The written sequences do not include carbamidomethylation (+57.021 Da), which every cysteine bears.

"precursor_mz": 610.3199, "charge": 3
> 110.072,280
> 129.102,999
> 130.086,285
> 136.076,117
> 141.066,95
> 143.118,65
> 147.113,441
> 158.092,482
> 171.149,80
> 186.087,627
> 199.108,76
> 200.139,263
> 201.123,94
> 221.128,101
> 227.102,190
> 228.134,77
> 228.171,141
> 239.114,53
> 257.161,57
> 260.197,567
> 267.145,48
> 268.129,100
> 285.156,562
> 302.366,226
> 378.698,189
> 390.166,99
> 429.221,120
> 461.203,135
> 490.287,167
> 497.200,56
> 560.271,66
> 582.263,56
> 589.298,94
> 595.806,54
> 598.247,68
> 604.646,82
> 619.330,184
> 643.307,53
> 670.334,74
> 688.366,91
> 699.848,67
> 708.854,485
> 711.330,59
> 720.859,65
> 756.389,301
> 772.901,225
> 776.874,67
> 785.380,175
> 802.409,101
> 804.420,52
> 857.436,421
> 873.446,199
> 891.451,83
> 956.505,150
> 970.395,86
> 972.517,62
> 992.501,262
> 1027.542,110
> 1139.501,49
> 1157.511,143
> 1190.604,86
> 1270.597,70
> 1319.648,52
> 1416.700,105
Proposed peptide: NAVKPEYAVTHETEIK
Match confidence: confident, 99%
Theoretical neutral mass: 1827.9367 Da; Bond coverage: 14 of 15; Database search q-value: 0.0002; Measured neutral mass: 1827.938 Da; Termini: one end was not made by the enzyme
Assignments:
> 110.072,280 imm H
> 129.102,999 y1-H2O
> 130.086,285 y1-NH3
> 136.076,117 imm Y
> 141.066,95 unassigned
> 143.118,65 unassigned
> 147.113,441 y1
> 158.092,482 a2
> 171.149,80 unassigned
> 186.087,627 b2
> 199.108,76 internal-PE-CO
> 200.139,263 unassigned
> 201.123,94 internal-VT
> 221.128,101 unassigned
> 227.102,190 internal-PE
> 228.134,77 unassigned
> 228.171,141 internal-VK
> 239.114,53 internal-TH
> 257.161,57 a3
> 260.197,567 y2
> 267.145,48 b3-H2O
> 268.129,100 b3-NH3
> 285.156,562 b3
> 302.366,226 unassigned
> 378.698,189 y6²⁺
> 390.166,99 internal-PEY
> 429.221,120 y7²⁺
> 461.203,135 internal-PEYA
> 490.287,167 y4
> 497.200,56 internal-HETE
> 560.271,66 internal-PEYAV
> 582.263,56 unassigned
> 589.298,94 unassigned
> 595.806,54 y10²⁺
> 598.247,68 unassigned
> 604.646,82 precursor-NH3³⁺
> 619.330,184 y5
> 643.307,53 unassigned
> 670.334,74 b12²⁺
> 688.366,91 unassigned
> 699.848,67 y12-H2O²⁺
> 708.854,485 y12²⁺
> 711.330,59 unassigned
> 720.859,65 b13²⁺
> 756.389,301 y6
> 772.901,225 y13²⁺
> 776.874,67 b14-NH3²⁺
> 785.380,175 b14²⁺
> 802.409,101 b7
> 804.420,52 unassigned
> 857.436,421 y7
> 873.446,199 b8
> 891.451,83 unassigned
> 956.505,150 y8
> 970.395,86 unassigned
> 972.517,62 b9
> 992.501,262 unassigned
> 1027.542,110 y9
> 1139.501,49 unassigned
> 1157.511,143 unassigned
> 1190.604,86 y10
> 1270.597,70 unassigned
> 1319.648,52 y11
> 1416.700,105 y12

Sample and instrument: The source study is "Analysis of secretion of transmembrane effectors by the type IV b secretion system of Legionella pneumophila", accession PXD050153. The biological source of the sample is Legionella pneumophila. The digestion used trypsin. The fragmentation method was HCD, and the measurements were made on Q Exactive.